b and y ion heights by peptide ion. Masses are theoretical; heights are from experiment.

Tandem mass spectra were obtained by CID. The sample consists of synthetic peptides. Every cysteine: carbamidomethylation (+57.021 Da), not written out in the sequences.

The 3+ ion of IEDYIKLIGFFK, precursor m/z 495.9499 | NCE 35
> (147.11;1) "y1"
> (221.13;1) "y3++"
> (243.13;8) "b2"
> (249.64;1) "y4++"
> (294.18;2) "y2"
> (306.18;1) "y5++"
> (358.16;2) "b3"
> (362.72;1) "y6++"
> (381.71;1) "b6++"
> (426.77;2) "y7++"
> (438.25;1) "b7++"
> (441.25;1) "y3"
> (483.31;2) "y8++"
> (498.27;1) "y4"
> (521.22;2) "b4"
> (523.30;1) "b9++"
> (564.84;7) "y9++"
> (611.36;3) "y5"
> (622.36;100) "y10++"
> (634.31;3) "b5"
> (670.37;1) "b11++"
> (686.88;74) "y11++"
> (724.44;4) "y6"
> (762.40;1) "b6"
> (852.53;1) "y7"
> (875.49;3) "b7"
> (965.62;1) "y8"
> (988.57;1) "b8"
> (1045.59;1) "b9"
> (1128.68;1) "y9"
> (1192.66;1) "b10"

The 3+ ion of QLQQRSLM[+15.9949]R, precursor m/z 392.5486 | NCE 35
> (161.58;1) "y2++"
> (175.12;9) "y1"
> (218.12;1) "y3++"
> (242.15;5) "b2"
> (261.64;3) "y4++"
> (322.15;19) "y2"
> (339.69;81) "y5++"
> (370.21;15) "b3"
> (371.20;20) "b6++"
> (403.72;100) "y6++"
> (427.75;4) "b7++"
> (435.24;13) "y3"
> (467.75;47) "y7++"
> (498.27;3) "b4"
> (501.26;9) "b8++"
> (522.27;16) "y4"
> (524.29;10) "y8++"
> (654.37;1) "b5"
> (678.37;1) "y5"
> (741.40;1) "b6"
> (934.49;1) "y7"
> (1001.52;1) "b8"

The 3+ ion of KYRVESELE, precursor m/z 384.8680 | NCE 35
> (146.59;1) "b2++"
> (148.06;47) "y1"
> (224.64;1) "b3++"
> (261.14;5) "y2"
> (274.17;1) "b4++"
> (292.17;1) "b2"
> (338.69;1) "b5++"
> (431.22;5) "y7++"
> (477.22;1) "y4"
> (503.27;100) "b8++"
> (512.75;6) "y8++"
> (547.34;1) "b4"
> (606.26;1) "y5"
> (676.38;1) "b5"
> (705.33;1) "y6"
> (763.41;1) "b6"
> (861.43;1) "y7"
> (892.45;1) "b7"

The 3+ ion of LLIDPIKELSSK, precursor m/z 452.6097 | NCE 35
> (147.11;1) "y1"
> (217.63;1) "y4++"
> (227.18;11) "b2"
> (234.14;1) "y2"
> (282.16;1) "y5++"
> (321.18;1) "y3"
> (340.26;1) "b3"
> (346.20;1) "y6++"
> (397.26;1) "b7++"
> (402.74;1) "y7++"
> (434.26;1) "y4"
> (455.29;1) "b4"
> (461.78;1) "b8++"
> (508.78;3) "y9++"
> (518.33;1) "b9++"
> (552.34;1) "b5"
> (561.84;1) "b10++"
> (563.30;1) "y5"
> (565.33;100) "y10++"
> (605.36;1) "b11++"
> (621.87;16) "y11++"
> (665.42;1) "b6"
> (691.40;3) "y6"
> (793.52;1) "b7"
> (804.48;1) "y7"
> (901.54;1) "y8"
> (922.56;1) "b8"
> (1016.56;1) "y9"

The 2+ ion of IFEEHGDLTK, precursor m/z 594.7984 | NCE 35
> (248.16;9) "y2"
> (261.16;21) "b2"
> (267.15;1) "y5++"
> (328.66;1) "b5++"
> (335.68;4) "y6++"
> (357.17;1) "b6++"
> (361.24;23) "y3"
> (390.20;10) "b3"
> (400.20;3) "y7++"
> (414.68;3) "b7++"
> (464.72;28) "y8++"
> (471.22;3) "b8++"
> (476.27;8) "y4"
> (519.24;9) "b4"
> (533.29;37) "y5"
> (538.26;100) "y9++"
> (656.30;16) "b5"
> (670.35;41) "y6"
> (713.33;3) "b6"
> (799.39;32) "y7"
> (828.35;34) "b7"
> (928.44;78) "y8"
> (941.44;13) "b8"
> (1042.48;15) "b9"
> (1075.51;9) "y9"

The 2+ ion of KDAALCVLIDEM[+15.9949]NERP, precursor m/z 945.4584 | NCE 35
> (272.17;1) "y2"
> (315.17;1) "b3"
> (386.20;3) "b4"
> (436.24;3) "b8++"
> (499.29;13) "b5"
> (510.23;2) "y8++"
> (515.26;7) "y4"
> (550.29;2) "b10++"
> (616.30;6) "y10++"
> (659.32;10) "b6"
> (662.29;12) "y5"
> (688.33;6) "b12++"
> (696.32;10) "y11++"
> (745.35;4) "b13++"
> (758.39;18) "b7"
> (788.38;11) "y13++"
> (791.34;34) "y6"
> (871.47;42) "b8"
> (881.41;100) "y15++"
> (887.93;57) "b15++"
> (906.36;58) "y7"
> (984.55;28) "b9"
> (1019.45;20) "y8"
> (1099.58;33) "b10"
> (1132.53;41) "y9"
> (1228.62;11) "b11"
> (1231.60;23) "y10"
> (1375.66;4) "b12"
> (1391.63;19) "y11"
> (1489.70;2) "b13"
> (1504.71;5) "y12"
> (1575.75;3) "y13"
> (1618.75;2) "b14"
> (1646.79;6) "y14"
> (1761.81;1) "y15"

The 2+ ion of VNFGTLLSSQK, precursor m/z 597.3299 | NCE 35
> (214.12;24) "b2"
> (275.17;2) "y2"
> (338.21;1) "y6++"
> (361.19;18) "b3"
> (362.20;24) "y3"
> (417.24;1) "y8++"
> (418.21;5) "b4"
> (449.24;65) "y4"
> (490.77;22) "y9++"
> (519.26;9) "b5"
> (547.80;8) "y10++"
> (562.32;37) "y5"
> (632.34;8) "b6"
> (675.40;33) "y6"
> (745.42;23) "b7"
> (776.45;18) "y7"
> (832.46;7) "b8"
> (833.47;66) "y8"
> (919.49;1) "b9"
> (980.54;100) "y9"
> (1047.55;7) "b10"
> (1094.58;4) "y10"

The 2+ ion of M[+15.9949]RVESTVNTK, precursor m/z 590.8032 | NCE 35
> (248.16;28) "y2"
> (281.66;1) "y5++"
> (304.14;5) "b2"
> (310.15;1) "b5++"
> (360.67;3) "b6++"
> (362.20;33) "y3"
> (403.21;5) "b3"
> (410.21;4) "b7++"
> (439.23;1) "y8++"
> (461.27;13) "y4"
> (467.23;6) "b8++"
> (517.75;25) "b9++"
> (532.25;47) "b4"
> (562.32;32) "y5"
> (619.29;7) "b5"
> (649.35;30) "y6"
> (720.33;30) "b6"
> (778.39;10) "y7"
> (819.40;100) "b7"
> (877.46;20) "y8"
> (933.45;62) "b8"
> (1033.56;4) "y9"
> (1034.49;39) "b9"

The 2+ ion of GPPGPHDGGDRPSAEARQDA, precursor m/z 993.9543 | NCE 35
> (406.21;1) "b5"
> (489.24;1) "y4"
> (543.27;3) "b6"
> (550.78;2) "y10++"
> (560.28;18) "y5"
> (608.29;1) "y11++"
> (658.29;31) "b7"
> (665.31;4) "y13++"
> (689.32;1) "y6"
> (715.32;1) "b8"
> (722.82;1) "y14++"
> (749.84;1) "b16++"
> (760.36;1) "y7"
> (772.34;1) "b9"
> (791.35;2) "y15++"
> (827.89;6) "b17++"
> (839.88;3) "y16++"
> (847.39;2) "y8"
> (868.39;19) "y17++"
> (887.36;26) "b10"
> (891.92;4) "b18++"
> (916.92;70) "y18++"
> (944.44;9) "y9"
> (949.43;100) "b19++"
> (965.44;1) "y19++"
> (1043.47;4) "b11"
> (1100.54;22) "y10"
> (1140.52;1) "b12"
> (1215.57;1) "y11"
> (1227.55;1) "b13"
> (1298.59;1) "b14"
> (1329.61;34) "y13"
> (1427.63;13) "b15"
> (1444.64;1) "y14"
> (1654.77;1) "b17"
> (1735.77;2) "y17"

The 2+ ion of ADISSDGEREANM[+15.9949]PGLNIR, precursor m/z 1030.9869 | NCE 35
> (387.19;1) "b4"
> (402.25;1) "y3"
> (466.21;1) "b9++"
> (515.33;1) "y4"
> (566.25;1) "b11++"
> (572.35;1) "y5"
> (589.25;1) "b6"
> (623.27;1) "b12++"
> (643.84;8) "y11++"
> (646.27;1) "b7"
> (669.40;10) "y6"
> (708.36;1) "y12++"
> (736.87;84) "y13++"
> (745.31;1) "b14++"
> (775.31;1) "b8"
> (794.38;2) "y14++"
> (816.44;2) "y7"
> (830.37;1) "b16++"
> (837.90;2) "y15++"
> (881.41;2) "y16++"
> (887.39;1) "b17++"
> (930.48;3) "y8"
> (931.41;5) "b9"
> (937.95;100) "y17++"
> (943.93;3) "b18++"
> (995.47;4) "y18++"
> (1001.52;8) "y9"
> (1060.45;3) "b10"
> (1130.56;2) "y10"
> (1131.49;2) "b11"
> (1245.53;3) "b12"
> (1286.66;1) "y11"
> (1392.57;3) "b13"
> (1415.71;1) "y12"
> (1472.73;1) "y13"
> (1489.62;1) "b14"
> (1546.64;1) "b15"
> (1587.75;1) "y14"
> (1659.73;1) "b16"
> (1886.85;1) "b18"

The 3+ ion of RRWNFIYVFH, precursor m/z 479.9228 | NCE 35
> (152.08;1) "y2++"
> (156.08;13) "y1"
> (157.11;1) "b2++"
> (250.15;1) "b3++"
> (283.14;1) "y4++"
> (303.15;3) "y2"
> (307.17;1) "b4++"
> (313.21;1) "b2"
> (339.68;1) "y5++"
> (380.70;1) "b5++"
> (402.21;4) "y3"
> (437.25;4) "b6++"
> (470.24;10) "y7++"
> (499.29;1) "b3"
> (518.78;10) "b7++"
> (563.28;1) "y8++"
> (565.28;3) "y4"
> (568.31;25) "b8++"
> (613.33;1) "b4"
> (641.85;100) "b9++"
> (678.36;1) "y5"
> (760.40;1) "b5"
> (825.43;1) "y6"
> (873.48;1) "b6"
> (1036.55;1) "b7"
> (1135.62;1) "b8"

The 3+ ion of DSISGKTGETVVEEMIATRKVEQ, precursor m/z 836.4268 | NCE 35
> (252.14;1) "y4++"
> (276.12;3) "y2"
> (316.15;2) "b3"
> (330.20;1) "y5++"
> (345.18;1) "b7++"
> (375.19;2) "y3"
> (380.72;1) "y6++"
> (403.18;5) "b4"
> (416.24;2) "y7++"
> (438.21;1) "b9++"
> (460.20;2) "b5"
> (472.78;3) "y8++"
> (503.28;8) "y4"
> (538.27;11) "b11++"
> (538.30;11) "y9++"
> (587.80;8) "b12++"
> (588.30;8) "b6"
> (602.82;5) "y10++"
> (652.32;5) "b13++"
> (659.38;13) "y5"
> (667.34;7) "y11++"
> (689.35;12) "b7"
> (716.84;12) "b14++"
> (716.88;12) "y12++"
> (746.37;8) "b8"
> (760.43;22) "y6"
> (766.41;5) "y13++"
> (782.36;9) "b15++"
> (816.93;10) "y14++"
> (831.47;5) "y7"
> (874.42;3) "b17++"
> (875.41;6) "b9"
> (881.46;6) "y15++"
> (909.97;52) "y16++"
> (924.95;2) "b18++"
> (944.55;23) "y8"
> (960.49;100) "y17++"
> (976.46;7) "b10"
> (1003.00;17) "b19++"
> (1024.54;26) "y18++"
> (1053.05;52) "y19++"
> (1067.05;27) "b20++"
> (1075.53;26) "b11"
> (1075.59;26) "y9"
> (1096.56;85) "y20++"
> (1116.58;34) "b21++"
> (1153.11;2) "y21++"
> (1174.59;8) "b12"
> (1181.10;19) "b22++"
> (1196.62;1) "y22++"
> (1204.64;8) "y10"
> (1303.64;3) "b13"
> (1333.68;7) "y11"
> (1432.68;8) "b14"
> (1432.75;8) "y12"
> (1531.81;1) "y13"
> (1563.72;2) "b15"
> (1632.86;1) "y14"
> (1676.80;1) "b16"
> (1747.84;1) "b17"
> (1818.93;1) "y16"
> (1848.89;1) "b18"